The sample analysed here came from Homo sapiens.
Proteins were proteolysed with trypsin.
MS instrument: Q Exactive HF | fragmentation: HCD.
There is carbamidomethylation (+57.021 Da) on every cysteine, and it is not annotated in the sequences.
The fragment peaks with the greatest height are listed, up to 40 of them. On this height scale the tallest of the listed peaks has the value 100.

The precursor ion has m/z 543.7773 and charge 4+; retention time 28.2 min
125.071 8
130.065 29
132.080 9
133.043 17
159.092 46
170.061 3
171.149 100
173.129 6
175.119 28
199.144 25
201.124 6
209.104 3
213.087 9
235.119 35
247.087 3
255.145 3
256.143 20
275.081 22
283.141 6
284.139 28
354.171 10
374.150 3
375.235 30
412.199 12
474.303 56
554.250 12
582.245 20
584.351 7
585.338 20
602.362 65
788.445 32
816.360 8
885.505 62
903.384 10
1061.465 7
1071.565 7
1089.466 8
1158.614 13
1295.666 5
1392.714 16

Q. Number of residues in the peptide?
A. Number of residues: 19.

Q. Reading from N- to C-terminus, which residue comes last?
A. Arginine (R).

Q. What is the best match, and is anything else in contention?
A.
- VVGGCVAHPHSWPWQVSLR - very strong

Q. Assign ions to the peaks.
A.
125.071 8 n/a
130.065 29 n/a
132.080 9 n/a
133.043 17 immonium C(cam)
159.092 46 immonium W
170.061 3 n/a
171.149 100 a2
173.129 6 internal-SL-CO
175.119 28 y1
199.144 25 b2
201.124 6 internal-SL
209.104 3 internal-AH
213.087 9 n/a
235.119 35 internal-HP
247.087 3 n/a
255.145 3 n/a
256.143 20 internal-WP-CO
275.081 22 internal-GGC
283.141 6 n/a
284.139 28 internal-WP
354.171 10 n/a
374.150 3 internal-VGGC
375.235 30 y3
412.199 12 internal-PWQ
474.303 56 y4
554.250 12 n/a
582.245 20 n/a
584.351 7 y5-H2O
585.338 20 y5-NH3
602.362 65 y5
788.445 32 y6
816.360 8 n/a
885.505 62 n/a
903.384 10 n/a
1061.465 7 n/a
1071.565 7 y8
1089.466 8 n/a
1158.614 13 y9
1295.666 5 y10
1392.714 16 y11

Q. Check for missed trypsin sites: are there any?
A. None were missed.